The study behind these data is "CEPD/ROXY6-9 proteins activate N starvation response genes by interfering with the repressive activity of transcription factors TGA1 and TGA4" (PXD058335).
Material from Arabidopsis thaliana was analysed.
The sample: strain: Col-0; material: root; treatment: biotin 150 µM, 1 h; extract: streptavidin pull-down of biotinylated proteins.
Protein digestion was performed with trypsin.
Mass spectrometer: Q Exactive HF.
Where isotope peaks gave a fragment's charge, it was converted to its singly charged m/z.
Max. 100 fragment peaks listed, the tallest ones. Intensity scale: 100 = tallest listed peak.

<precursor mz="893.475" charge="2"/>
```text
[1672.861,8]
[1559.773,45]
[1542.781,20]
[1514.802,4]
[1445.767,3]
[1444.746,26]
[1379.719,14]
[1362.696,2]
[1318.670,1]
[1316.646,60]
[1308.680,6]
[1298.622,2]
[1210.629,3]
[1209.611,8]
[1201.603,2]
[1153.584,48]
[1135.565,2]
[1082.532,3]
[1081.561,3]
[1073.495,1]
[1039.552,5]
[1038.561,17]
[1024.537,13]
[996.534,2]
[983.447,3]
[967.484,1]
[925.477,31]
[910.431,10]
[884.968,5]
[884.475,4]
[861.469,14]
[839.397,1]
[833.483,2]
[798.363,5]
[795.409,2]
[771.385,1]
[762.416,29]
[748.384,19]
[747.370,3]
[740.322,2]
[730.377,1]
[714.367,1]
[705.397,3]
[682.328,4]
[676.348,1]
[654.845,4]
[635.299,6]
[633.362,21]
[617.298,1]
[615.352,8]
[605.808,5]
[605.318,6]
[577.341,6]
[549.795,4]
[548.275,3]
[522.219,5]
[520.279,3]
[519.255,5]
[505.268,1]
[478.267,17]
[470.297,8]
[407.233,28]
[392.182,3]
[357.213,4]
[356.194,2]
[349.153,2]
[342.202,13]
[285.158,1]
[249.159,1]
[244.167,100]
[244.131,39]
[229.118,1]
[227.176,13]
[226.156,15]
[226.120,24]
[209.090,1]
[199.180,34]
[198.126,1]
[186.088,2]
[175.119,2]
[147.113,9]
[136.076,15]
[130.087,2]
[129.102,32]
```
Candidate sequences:
* LIDKYDLYGQVAYPK, probability 99%
Formula: C85H128N18O24 | Calculated mass: 1784.9349 Da | Share of listed intensity explained: 87% | Bonds covered: 14 of 14 | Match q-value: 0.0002 | Source protein: Sucrose-phosphate synthase 1 (SPS1, Q94BT0) | Protein's organism: Arabidopsis thaliana | Precursor neutral mass: 1784.935 Da | Order not fixed by the main ion series: none
Fragment matches:
y1-H2O+	129.10
y1-NH3+	130.09
imm Y	136.08
y1+	147.11
GQ internal	186.09
a2+	199.18
y2-H2O+	226.16
b2+	227.18
ID internal	229.12
DK internal	244.13
y2+	244.17
GQV internal	285.16
b3+	342.20
YGQ internal	349.15
GQVA internal	356.19
IDK internal	357.21
YDL internal	392.18
y3+	407.23
b4+	470.30
y4+	478.27
IDKY internal	520.28
DKYD internal	522.22
y5+	577.34
b10++	605.32
b5-H2O+	615.35
b5+	633.36
b11++	654.85
y6+	705.40
y12-NH3++	714.37
b6-H2O+	730.38
b6+	748.38
y7+	762.42
y13-H2O++	771.39
b7+	861.47
p-H2O++	884.48
p-NH3++	884.97
y8+	925.48
a8+	996.53
b8+	1024.54
y9+	1038.56
b9+	1081.56
y10-H2O+	1135.57
y10+	1153.58
b10+	1209.61
b11+	1308.68
y11+	1316.65
b12-NH3+	1362.70
b12+	1379.72
y12+	1444.75
b13+	1542.78
y13+	1559.77
y14+	1672.86